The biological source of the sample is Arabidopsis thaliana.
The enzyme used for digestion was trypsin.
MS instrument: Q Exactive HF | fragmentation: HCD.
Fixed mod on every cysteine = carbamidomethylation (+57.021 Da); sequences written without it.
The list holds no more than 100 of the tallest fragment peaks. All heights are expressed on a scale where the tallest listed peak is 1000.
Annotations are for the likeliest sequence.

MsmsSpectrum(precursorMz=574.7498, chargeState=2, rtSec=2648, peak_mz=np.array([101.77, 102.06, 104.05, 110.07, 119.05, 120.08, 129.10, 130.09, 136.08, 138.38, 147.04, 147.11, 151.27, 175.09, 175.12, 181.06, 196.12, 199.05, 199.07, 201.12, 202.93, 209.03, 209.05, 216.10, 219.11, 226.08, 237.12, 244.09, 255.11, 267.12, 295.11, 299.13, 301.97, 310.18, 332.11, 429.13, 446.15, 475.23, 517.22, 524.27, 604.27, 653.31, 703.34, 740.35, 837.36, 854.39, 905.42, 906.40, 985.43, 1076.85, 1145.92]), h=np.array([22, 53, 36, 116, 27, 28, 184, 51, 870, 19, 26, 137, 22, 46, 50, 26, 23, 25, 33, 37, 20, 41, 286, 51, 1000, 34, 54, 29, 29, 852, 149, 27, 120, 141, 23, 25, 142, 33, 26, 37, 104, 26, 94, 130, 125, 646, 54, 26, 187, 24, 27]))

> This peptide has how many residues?
A total of 9 residues.

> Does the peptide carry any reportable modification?
Nope.

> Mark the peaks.
y(1) at 147.11 | y(2) at 310.18 | y(4) at 524.27 | y(5) at 653.31 | y(6) at 740.35 | y(7) at 854.39 | y(8) at 985.43 | b(2) at 295.11 | y(1)-18 at 129.10 | y(1)-17 at 130.09 | y(7)-17 at 837.36 | a(2) at 267.12 | SED internal at 332.11 | NSED internal at 446.15 | E immonium at 102.06 | M immonium at 104.05 | Y immonium at 136.08

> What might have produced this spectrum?
YMNSEDVYK
Confidence in the match: very strong

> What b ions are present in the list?
b2.

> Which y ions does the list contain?
y1, y2, y4, y5, y6, y7 and y8.

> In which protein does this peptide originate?
(thale cress) hypothetical protein (AT9943_LOCUS4134, A0A7G2E1R0), residues 265 to 273 (not unique: other genes encoding it, 5).